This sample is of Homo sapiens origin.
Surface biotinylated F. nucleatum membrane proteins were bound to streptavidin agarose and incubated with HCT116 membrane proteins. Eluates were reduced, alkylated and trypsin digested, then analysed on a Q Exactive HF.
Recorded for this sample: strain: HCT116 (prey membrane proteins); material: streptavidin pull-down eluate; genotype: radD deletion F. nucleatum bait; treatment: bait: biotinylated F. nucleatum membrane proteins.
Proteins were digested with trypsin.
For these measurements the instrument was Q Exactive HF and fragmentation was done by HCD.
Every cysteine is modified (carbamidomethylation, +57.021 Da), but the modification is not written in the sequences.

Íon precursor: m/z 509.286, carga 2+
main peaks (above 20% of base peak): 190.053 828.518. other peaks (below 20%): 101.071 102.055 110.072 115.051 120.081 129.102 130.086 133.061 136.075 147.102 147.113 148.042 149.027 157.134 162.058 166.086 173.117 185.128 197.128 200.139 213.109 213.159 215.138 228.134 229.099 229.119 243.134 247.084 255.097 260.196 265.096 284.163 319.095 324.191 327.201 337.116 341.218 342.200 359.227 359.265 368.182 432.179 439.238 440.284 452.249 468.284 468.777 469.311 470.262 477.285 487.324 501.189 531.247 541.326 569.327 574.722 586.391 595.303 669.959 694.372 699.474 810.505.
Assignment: (ac)-M(ox)ELVQVLK
Certainty: confident
Modified residues: acetylation on the N-terminus and oxidation on M1; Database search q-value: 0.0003; Protein: NADH dehydrogenase [ubiquinone] 1 alpha subcomplex subunit 12 (NDUFA12, Q9UI09); Residues: 1-8; Protein's organism: Homo sapiens; Residues the ladder does not order: none
What each peak is: imm(Q) (101.07) | imm(E) (102.06) | y1-H2O+ (129.10) | y1-NH3+ (130.09) | y1+ (147.11) | a1+ (162.06) | b1+ (190.05) | int(VQ-CO) (200.14) | int(LV) (213.16) | int(EL-CO) (215.14) | int(VQ) (228.13) | int(EL) (243.13) | b2-CH4SO+ (255.10) | y2+ (260.20) | b2+ (319.10) | int(ELV-H2O) (324.19) | int(VQV) (327.20) | int(LVQ) (341.22) | int(ELV) (342.20) | y3+ (359.27) | b3-CH4SO+ (368.18) | b3+ (432.18) | int(LVQV) (440.28) | y4-H2O+ (469.31) | int(ELVQ) (470.26) | precursor-CH4SO++ (477.29) | y4+ (487.32) | b4+ (531.25) | y5+ (586.39) | b5-CH4SO+ (595.30) | b6-CH4SO+ (694.37) | y6+ (699.47) | y7-H2O+ (810.51) | y7+ (828.52)